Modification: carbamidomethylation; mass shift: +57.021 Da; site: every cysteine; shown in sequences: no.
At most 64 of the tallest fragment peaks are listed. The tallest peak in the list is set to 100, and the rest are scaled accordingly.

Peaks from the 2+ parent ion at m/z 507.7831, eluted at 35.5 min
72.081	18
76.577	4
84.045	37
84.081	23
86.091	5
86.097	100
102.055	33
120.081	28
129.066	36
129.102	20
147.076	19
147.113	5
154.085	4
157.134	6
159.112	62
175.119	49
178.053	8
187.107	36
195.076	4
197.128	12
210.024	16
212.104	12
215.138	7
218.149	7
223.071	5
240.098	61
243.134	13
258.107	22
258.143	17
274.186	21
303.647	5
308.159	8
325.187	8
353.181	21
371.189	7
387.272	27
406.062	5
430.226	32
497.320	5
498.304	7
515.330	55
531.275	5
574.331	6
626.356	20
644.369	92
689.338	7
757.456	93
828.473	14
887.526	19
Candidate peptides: {"EQLEQLVR": "near certain"}
Molecular formula: C43H75N13O15
Error: +1.1 ppm
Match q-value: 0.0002
Source protein: DNA polymerase I (polA, A0A9R0P256)
Protein positions: 878-885
Fragment assignments: 175.12 is y1, 274.19 is y2, 387.27 is y3, 515.33 is y4, 644.37 is y5, 757.46 is y6, 258.11 is b2, 371.19 is b3, 497.32 is y4-H2O, 498.30 is y4-NH3, 626.36 is y5-H2O, 240.10 is b2-H2O, 353.18 is b3-H2O, 102.06 is a1, 215.14 is internal-LE-CO, 243.13 is internal-LE, 72.08 is imm. V, 84.05 is imm. E-H2O, 86.10 is imm. L/I

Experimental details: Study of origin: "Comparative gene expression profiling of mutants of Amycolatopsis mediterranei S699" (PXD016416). Sample source (organism): Amycolatopsis mediterranei S699. Experimental condition: material: cells. Proteins were subjected to digestion with trypsin. Acquired on Q Exactive.